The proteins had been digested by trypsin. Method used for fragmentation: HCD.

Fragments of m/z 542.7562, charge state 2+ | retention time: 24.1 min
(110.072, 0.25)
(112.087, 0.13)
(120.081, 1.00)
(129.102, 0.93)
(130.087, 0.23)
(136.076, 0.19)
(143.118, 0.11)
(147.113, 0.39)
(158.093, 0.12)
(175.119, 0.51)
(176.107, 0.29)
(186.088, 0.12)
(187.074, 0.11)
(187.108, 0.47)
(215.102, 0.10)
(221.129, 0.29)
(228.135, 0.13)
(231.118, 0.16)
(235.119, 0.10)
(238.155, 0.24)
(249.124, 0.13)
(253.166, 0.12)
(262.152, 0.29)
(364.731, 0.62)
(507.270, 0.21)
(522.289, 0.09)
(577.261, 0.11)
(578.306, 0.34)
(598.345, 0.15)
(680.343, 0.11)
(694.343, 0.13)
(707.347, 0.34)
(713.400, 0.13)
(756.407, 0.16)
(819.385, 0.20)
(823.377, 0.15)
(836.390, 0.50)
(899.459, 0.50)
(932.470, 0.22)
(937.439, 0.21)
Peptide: FTEEAGQFR
Match probability: 99%
Chemical formula: C48H69N13O16; Calculated monoisotopic mass: 1083.4985 Da; Bonds covered: 6 of 8; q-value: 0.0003; Observed mass: 1083.498 Da; Residues whose order the peaks leave open: G6-F8
Labelled peaks: {"120.081": "Imm-F", "175.119": "y1", "836.390": "y7", "707.347": "y6", "578.306": "y5", "221.129": "a2", "507.270": "y4", "937.439": "y8", "249.124": "b2", "112.087": "Imm-R-NH3", "158.093": "y1-NH3"}